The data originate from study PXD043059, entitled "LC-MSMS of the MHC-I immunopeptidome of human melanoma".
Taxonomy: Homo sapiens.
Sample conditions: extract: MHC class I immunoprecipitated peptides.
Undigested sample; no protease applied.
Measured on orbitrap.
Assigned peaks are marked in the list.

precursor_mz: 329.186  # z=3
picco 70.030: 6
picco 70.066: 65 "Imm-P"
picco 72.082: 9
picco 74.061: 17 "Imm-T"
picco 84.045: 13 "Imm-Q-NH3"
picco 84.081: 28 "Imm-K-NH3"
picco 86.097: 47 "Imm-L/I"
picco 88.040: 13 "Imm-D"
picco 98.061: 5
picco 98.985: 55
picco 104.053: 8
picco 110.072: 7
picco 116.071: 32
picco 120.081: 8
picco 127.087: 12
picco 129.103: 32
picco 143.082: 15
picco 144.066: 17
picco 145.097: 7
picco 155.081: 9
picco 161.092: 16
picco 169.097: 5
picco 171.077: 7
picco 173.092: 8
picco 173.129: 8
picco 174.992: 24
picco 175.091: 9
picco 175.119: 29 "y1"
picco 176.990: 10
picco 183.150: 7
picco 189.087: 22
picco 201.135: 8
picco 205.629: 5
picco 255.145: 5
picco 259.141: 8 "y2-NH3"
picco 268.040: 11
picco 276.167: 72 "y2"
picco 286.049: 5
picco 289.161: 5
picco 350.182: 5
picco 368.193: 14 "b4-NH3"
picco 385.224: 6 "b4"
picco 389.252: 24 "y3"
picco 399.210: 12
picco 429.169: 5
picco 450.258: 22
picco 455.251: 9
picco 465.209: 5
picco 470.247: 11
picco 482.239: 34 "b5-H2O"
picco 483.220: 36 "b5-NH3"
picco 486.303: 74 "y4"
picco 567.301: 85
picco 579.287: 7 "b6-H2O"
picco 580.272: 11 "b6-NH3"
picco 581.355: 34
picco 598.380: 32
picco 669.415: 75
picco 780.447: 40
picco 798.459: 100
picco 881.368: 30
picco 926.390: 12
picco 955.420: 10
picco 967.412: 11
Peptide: QAKGDPITR, 99%
PTMs: none
Molecular formula: C41H72N14O14
Calculated monoisotopic mass: 984.5352 Da
Intensity explained: 36%
Bond coverage: 5 of 8
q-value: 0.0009
From protein: Pogo transposable element with KRAB domain (POGK, Q9P215)
Position in protein: 274-282
Precursor neutral mass: 984.536 Da
Stretches of unproven order: Q1-G4